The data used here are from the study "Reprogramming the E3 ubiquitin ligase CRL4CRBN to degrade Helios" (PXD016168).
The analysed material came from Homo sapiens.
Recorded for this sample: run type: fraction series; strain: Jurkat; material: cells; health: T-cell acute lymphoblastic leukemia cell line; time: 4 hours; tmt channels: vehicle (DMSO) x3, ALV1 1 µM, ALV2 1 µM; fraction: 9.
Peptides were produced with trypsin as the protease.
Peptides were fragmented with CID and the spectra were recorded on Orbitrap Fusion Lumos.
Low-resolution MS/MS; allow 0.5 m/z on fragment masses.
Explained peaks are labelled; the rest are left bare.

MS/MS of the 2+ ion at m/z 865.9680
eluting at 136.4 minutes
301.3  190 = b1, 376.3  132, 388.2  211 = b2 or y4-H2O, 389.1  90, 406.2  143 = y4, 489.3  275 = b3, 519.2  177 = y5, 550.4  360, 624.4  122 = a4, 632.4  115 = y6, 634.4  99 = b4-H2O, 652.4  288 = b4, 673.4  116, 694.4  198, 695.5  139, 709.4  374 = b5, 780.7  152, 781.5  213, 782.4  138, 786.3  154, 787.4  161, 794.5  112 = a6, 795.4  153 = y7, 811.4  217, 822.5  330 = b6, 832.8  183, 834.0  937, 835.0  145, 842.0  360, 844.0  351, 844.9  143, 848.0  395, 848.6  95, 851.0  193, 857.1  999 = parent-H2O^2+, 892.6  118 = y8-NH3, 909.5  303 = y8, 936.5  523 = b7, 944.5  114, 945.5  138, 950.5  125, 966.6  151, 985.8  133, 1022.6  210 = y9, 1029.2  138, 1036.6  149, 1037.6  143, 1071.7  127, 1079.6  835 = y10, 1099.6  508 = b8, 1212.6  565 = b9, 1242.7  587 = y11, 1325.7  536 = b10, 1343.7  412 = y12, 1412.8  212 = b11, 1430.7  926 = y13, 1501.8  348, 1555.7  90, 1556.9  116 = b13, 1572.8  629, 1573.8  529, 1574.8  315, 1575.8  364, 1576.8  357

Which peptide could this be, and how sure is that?
(tmt)-ASTYGLNYLLSGSR, 99%

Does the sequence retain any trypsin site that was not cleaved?
There are none.